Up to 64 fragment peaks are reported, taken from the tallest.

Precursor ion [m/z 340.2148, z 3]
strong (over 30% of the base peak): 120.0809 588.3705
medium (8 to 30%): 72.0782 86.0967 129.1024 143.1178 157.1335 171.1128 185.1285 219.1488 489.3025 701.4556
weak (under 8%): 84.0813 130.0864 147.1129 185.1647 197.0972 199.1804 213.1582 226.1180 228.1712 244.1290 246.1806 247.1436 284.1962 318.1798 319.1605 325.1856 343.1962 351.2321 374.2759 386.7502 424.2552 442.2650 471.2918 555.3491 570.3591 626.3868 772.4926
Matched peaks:
147.1129: y1 +K
246.1806: y2 +V
374.2759: y3 +K
489.3025: y4 +D
588.3705: y5 +V
701.4556: y6 +L
351.2321: y6++
772.4926: y7 +A
386.7502: y7++
247.1436: b2 +FV
318.1798: b3 +A
129.1024: y1-H2O
130.0864: y1-NH3
228.1712: y2-H2O
471.2918: y4-H2O
570.3591: y5-H2O
219.1488: a2
143.1178: internal VA-CO
157.1335: internal AL-CO
171.1128: internal VA
185.1285: internal AL
185.1647: internal LV-CO
213.1582: internal LV
244.1290: internal DK
284.1962: internal VAL
343.1962: internal VDK
442.2650: internal VDKV
84.0813: imm. K-NH3
86.0967: imm. L/I
120.0809: imm. F
Candidate sequences:
#1 FVALVDKVK | near certain, 99%
PTMs: none; Precursor mass error: +0.3 ppm; Matched intensity: 90%; Neutral mass: 1017.623 Da

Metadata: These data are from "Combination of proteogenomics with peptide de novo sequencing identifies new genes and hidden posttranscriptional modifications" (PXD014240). organism=Sordaria macrospora. The proteins had been digested by trypsin.